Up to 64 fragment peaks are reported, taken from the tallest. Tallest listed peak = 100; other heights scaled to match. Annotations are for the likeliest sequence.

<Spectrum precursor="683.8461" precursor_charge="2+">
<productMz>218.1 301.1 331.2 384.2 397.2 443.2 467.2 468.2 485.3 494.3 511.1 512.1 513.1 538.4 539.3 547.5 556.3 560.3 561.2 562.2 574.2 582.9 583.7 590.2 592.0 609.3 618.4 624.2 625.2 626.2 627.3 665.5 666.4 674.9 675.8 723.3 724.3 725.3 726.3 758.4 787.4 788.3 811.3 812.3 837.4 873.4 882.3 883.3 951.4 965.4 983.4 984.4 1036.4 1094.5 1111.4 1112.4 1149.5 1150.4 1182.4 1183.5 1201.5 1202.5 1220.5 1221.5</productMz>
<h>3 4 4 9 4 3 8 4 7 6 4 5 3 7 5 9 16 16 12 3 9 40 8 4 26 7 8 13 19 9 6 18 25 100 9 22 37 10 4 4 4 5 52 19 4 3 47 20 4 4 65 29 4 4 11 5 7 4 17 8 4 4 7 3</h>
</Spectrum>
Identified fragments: {"parent-H2O(2+)": 674.9, "y9": 983.4, "y7": 811.3, "y8": 882.3, "y11-H2O(2+)": 582.9, "y6": 724.3, "y9 13C": 984.4, "y11(2+)": 592.0, "y8 13C": 883.3, "y7 13C": 812.3, "b7-H2O": 625.2, "y11": 1182.4, "b6": 556.3, "y10": 1111.4, "y6 13C": 725.3, "b7-H2O 13C": 626.2, "b4": 384.2, "b5-H2O": 467.2, "y11 13C": 1183.5, "y5": 609.3, "b12": 1220.5, "b5": 485.3, "b6-H2O": 538.4, "b11": 1149.5, "y4": 494.3, "y10 13C": 1112.4, "b10": 1036.4, "b11 13C": 1150.4, "b12-H2O": 1202.5, "y9-H2O": 965.4, "y10-NH3": 1094.5, "b8": 758.4, "y3": 331.2, "b9": 873.4, "b12 13C": 1221.5, "y2": 218.1}
Sequences that fit:
1) IAAQTASDDYIAK [0.99]
PTMs: none
Elemental formula: C59H95N15O22
Calculated monoisotopic mass: 1365.6776 Da
Precursor mass error: +0.0 ppm
Cleavages seen: 11 of 12
Organism: Ceratopteris richardii
Residues the ladder does not order: I1-A2

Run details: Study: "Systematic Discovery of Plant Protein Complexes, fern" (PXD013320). The sample was obtained from Ceratopteris richardii. The sample: run type: fraction series; material: frond extract; extract: native extract, size exclusion chromatography. Peptides were produced with trypsin as the protease. MS/MS acquired on Orbitrap Fusion. Low-resolution MS/MS; allow 0.5 m/z on fragment masses.